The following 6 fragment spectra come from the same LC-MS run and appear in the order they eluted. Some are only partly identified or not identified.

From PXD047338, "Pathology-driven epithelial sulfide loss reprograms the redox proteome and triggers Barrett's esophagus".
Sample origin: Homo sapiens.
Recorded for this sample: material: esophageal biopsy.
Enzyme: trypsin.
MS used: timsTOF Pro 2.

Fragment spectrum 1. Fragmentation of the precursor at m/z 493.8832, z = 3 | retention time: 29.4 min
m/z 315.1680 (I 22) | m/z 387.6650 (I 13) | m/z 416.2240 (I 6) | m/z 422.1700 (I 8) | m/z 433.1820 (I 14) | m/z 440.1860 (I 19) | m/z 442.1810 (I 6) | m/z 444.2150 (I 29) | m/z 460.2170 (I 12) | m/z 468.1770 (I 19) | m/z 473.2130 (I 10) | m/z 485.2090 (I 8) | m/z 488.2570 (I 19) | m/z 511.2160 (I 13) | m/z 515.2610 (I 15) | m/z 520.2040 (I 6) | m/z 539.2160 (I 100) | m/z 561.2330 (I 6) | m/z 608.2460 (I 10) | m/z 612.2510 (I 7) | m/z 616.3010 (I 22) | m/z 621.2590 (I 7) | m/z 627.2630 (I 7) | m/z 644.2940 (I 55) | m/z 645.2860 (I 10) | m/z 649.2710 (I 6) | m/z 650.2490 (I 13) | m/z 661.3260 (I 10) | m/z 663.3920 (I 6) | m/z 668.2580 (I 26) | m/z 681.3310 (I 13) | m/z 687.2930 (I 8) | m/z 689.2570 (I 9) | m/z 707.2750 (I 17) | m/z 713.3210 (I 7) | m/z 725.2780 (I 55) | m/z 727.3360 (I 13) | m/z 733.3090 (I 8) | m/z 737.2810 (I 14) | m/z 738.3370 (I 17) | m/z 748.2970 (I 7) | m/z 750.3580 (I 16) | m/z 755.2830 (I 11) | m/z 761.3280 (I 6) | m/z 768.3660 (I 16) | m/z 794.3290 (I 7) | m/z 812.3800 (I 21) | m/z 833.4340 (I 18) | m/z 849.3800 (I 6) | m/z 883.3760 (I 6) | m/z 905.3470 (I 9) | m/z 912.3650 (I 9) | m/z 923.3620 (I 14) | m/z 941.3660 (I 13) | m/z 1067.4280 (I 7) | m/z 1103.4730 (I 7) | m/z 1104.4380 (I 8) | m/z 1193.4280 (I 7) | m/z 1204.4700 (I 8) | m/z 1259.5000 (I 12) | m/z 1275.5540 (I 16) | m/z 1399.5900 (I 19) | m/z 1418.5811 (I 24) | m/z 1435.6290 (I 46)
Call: SRAEAESWYQTK plus an aluminium ion in place of three protons (+23.958 Da), site not determined
Confidence: 90%
Interpreted peaks: 468.1770 is b4; 511.2160 is a5; 539.2160 is b5; 608.2460 is b10-NH3^2; 650.2490 is b6-H2O; 668.2580 is b6; 737.2810 is b7-H2O; 755.2830 is b7; 812.3800 is y6; 923.3620 is b8-H2O; 941.3660 is b8; 1104.4380 is b9

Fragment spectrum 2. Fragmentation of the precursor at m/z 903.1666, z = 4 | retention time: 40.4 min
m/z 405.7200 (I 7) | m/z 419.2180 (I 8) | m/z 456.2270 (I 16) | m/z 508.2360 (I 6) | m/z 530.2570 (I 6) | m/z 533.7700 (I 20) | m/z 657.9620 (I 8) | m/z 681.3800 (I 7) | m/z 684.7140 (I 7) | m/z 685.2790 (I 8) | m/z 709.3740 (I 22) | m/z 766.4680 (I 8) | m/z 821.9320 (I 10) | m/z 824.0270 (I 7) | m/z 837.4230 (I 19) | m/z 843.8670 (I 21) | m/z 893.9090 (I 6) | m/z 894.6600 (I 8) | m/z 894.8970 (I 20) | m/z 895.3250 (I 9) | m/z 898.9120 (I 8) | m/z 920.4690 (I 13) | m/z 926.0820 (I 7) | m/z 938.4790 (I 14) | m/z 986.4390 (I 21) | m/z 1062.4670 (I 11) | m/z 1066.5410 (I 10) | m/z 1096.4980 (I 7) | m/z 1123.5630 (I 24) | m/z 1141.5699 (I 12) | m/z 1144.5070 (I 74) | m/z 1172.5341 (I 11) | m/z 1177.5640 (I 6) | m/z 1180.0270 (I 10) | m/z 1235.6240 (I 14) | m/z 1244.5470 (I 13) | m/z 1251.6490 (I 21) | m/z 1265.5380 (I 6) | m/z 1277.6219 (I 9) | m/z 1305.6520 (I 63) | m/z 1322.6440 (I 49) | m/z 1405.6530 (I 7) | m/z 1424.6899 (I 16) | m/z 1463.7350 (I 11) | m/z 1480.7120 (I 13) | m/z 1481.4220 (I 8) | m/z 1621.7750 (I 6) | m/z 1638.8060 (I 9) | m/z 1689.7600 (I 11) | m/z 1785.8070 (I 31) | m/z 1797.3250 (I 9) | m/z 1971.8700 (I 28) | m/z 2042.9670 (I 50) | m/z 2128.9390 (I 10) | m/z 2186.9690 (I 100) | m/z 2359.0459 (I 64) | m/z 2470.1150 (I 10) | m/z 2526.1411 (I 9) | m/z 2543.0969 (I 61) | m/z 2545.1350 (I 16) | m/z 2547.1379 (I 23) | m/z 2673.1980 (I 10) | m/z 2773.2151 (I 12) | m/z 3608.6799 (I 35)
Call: unidentified

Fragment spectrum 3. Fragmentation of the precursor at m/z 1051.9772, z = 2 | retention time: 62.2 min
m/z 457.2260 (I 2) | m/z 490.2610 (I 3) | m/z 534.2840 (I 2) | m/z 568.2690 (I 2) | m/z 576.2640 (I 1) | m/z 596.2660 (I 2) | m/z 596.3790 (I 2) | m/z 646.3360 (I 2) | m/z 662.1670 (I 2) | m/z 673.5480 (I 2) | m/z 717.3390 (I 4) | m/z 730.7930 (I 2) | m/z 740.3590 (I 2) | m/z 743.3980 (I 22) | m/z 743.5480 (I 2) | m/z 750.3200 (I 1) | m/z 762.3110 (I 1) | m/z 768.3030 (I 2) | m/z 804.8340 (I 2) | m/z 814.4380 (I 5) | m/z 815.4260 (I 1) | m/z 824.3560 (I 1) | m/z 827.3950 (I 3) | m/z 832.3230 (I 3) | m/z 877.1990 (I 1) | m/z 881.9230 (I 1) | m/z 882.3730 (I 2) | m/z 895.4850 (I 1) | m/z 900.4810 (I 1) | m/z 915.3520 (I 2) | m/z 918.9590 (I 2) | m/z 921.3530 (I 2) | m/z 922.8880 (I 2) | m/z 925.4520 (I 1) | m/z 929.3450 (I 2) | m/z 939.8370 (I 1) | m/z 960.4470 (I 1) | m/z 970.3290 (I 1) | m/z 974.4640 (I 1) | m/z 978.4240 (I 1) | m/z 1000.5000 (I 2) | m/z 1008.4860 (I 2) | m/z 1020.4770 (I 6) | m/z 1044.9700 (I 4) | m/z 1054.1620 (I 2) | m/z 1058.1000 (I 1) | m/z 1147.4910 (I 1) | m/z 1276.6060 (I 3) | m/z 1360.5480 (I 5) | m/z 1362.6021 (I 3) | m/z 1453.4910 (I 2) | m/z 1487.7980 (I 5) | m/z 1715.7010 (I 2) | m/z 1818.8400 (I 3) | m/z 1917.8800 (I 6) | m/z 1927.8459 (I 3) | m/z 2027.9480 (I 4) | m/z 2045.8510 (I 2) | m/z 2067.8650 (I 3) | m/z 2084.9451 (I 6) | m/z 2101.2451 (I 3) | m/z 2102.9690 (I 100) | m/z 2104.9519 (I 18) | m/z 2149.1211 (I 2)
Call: GQVGGDVN(deam)VEM(ox)DAAPGVDLSR
Confidence: 55%
Interpreted peaks: 490.2610 is y4; 596.2660 is b7-NH3; 743.3980 is y7; 814.4380 is y8; 827.3950 is b9; 1000.5000 is y10; 1276.6060 is y12; 1360.5480 is b14; 1818.8400 is y18; 1917.8800 is y19; 2027.9480 is y20-H2O; 2102.9690 is p

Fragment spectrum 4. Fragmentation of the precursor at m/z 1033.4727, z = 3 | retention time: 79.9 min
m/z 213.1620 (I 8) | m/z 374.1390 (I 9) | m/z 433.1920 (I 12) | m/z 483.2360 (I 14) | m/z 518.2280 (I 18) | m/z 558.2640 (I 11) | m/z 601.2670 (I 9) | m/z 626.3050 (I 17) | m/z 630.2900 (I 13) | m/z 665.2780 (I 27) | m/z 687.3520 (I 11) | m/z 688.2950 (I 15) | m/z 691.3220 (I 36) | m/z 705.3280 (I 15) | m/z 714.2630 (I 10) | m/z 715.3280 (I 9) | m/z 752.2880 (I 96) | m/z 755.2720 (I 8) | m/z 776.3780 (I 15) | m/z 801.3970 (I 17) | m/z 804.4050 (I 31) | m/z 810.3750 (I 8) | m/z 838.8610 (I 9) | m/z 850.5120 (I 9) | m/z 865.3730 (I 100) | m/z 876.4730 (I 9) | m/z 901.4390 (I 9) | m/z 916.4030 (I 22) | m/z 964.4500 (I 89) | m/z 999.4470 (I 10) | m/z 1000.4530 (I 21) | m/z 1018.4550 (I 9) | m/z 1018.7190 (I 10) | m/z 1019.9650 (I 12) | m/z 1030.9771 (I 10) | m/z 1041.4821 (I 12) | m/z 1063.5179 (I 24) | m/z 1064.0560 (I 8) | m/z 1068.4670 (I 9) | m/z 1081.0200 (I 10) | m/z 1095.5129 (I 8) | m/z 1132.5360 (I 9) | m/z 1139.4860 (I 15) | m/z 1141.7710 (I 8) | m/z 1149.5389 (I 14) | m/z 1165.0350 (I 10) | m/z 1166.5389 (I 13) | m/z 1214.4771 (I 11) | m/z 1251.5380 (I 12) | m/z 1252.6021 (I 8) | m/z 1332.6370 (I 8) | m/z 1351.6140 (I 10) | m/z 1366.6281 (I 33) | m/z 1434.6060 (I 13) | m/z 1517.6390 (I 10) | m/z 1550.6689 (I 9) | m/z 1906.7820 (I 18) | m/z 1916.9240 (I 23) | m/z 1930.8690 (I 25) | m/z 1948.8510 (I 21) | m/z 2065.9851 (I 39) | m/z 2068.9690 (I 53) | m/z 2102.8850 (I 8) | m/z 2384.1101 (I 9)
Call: T(fo)LYDAELSQMQSHISDTSVVLSM(ox)DNNR
Confidence: 10%
Not ruled out: TLYDAELS(fo)QMQSHISDTSVVLSM(ox)DNNR (5%); TLYDAELSQMQSHIS(fo)DTSVVLSM(ox)DNNR (5%); TLYDAELSQMQS(fo)HISDTSVVLSM(ox)DNNR (5%)
The doubt is over which residue is modified.
Interpreted peaks (top candidate): 433.1920 is y7^2; 518.2280 is y4; 601.2670 is y5-CH4SO; 626.3050 is y11^2; 665.2780 is y5; 688.2950 is y6-CH4SO; 752.2880 is y6; 865.3730 is y7; 964.4500 is y8; 1018.4550 is b18^2; 1063.5179 is y9; 1132.5360 is y10-H2O; 1165.0350 is b21-H2O^2; 1366.6281 is y12; 1930.8690 is b17-H2O; 1948.8510 is b17

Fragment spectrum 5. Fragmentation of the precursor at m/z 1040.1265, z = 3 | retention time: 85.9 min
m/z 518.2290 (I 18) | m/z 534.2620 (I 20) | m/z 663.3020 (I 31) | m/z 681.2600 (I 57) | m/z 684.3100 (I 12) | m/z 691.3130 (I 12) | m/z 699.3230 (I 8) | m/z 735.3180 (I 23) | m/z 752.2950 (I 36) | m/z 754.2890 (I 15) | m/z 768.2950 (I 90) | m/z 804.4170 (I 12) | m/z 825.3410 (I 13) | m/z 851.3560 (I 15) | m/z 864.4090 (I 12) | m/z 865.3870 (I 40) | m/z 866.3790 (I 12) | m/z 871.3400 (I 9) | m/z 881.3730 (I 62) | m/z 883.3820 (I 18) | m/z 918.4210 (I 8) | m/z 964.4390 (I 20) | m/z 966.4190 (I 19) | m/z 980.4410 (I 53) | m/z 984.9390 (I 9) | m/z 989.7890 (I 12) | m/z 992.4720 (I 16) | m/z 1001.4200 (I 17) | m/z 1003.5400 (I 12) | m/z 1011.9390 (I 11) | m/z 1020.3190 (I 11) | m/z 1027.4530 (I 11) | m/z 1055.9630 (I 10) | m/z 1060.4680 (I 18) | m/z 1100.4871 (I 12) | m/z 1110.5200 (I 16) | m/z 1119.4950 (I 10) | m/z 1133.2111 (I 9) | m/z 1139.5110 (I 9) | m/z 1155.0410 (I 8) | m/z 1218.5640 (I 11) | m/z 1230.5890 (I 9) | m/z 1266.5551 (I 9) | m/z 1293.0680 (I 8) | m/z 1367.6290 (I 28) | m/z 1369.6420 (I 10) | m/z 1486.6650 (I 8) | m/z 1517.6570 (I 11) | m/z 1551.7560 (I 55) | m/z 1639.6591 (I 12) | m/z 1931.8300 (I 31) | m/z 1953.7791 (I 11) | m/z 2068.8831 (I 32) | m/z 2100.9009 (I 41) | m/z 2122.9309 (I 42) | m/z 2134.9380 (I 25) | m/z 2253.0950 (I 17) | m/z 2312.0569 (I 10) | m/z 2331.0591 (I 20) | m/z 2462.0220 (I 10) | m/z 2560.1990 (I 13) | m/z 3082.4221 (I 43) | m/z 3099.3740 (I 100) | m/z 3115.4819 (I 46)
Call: TLYEMELSQMQSHASDTSVVLSM(diox)DNNR
Confidence: 40%
Interpreted peaks: 518.2290 is y4; 681.2600 is y5; 735.3180 is y13^2; 768.2950 is y6; 881.3730 is y7; 980.4410 is y8; 1119.4950 is b20^2

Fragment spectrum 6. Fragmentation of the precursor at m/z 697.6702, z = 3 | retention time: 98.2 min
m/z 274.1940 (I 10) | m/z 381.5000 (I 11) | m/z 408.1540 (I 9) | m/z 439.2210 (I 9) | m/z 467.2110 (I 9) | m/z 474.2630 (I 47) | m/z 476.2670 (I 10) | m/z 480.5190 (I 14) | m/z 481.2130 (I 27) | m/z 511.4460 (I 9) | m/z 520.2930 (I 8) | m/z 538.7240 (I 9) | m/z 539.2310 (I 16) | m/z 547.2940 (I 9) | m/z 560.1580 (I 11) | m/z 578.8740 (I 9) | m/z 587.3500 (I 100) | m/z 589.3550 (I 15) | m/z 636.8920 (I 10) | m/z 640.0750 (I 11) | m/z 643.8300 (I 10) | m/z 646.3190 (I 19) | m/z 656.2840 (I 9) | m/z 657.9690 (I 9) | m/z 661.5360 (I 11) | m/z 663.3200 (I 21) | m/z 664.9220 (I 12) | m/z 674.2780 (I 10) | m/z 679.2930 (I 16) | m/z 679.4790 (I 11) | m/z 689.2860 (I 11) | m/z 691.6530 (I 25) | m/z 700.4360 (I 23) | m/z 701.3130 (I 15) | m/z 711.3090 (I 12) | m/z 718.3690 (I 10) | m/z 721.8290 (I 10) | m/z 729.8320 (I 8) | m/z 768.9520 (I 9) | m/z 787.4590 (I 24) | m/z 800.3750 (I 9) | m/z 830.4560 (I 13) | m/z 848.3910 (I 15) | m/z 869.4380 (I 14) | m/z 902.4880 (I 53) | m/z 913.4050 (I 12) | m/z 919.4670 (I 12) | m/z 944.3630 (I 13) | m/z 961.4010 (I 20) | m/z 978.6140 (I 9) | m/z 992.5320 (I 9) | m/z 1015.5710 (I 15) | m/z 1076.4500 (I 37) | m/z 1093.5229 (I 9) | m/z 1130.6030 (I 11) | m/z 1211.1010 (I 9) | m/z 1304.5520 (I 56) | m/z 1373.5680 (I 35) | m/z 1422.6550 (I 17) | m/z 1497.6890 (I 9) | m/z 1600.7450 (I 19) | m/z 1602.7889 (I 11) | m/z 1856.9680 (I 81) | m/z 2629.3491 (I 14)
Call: SM(ox)DNNRNLDLDSIIAEVR
Confidence: 90%
Peptide ends: one end was not made by the enzyme
Interpreted peaks: 474.2630 is y4; 481.2130 is b8^2; 538.7240 is b9^2; 587.3500 is y5; 700.4360 is y6; 787.4590 is y7; 800.3750 is b14-H2O^2; 902.4880 is y8; 961.4010 is b8; 1015.5710 is y9; 1076.4500 is b9; 1130.6030 is y10; 1304.5520 is b11; 1373.5680 is b12-H2O; 1600.7450 is b14-NH3; 1856.9680 is y16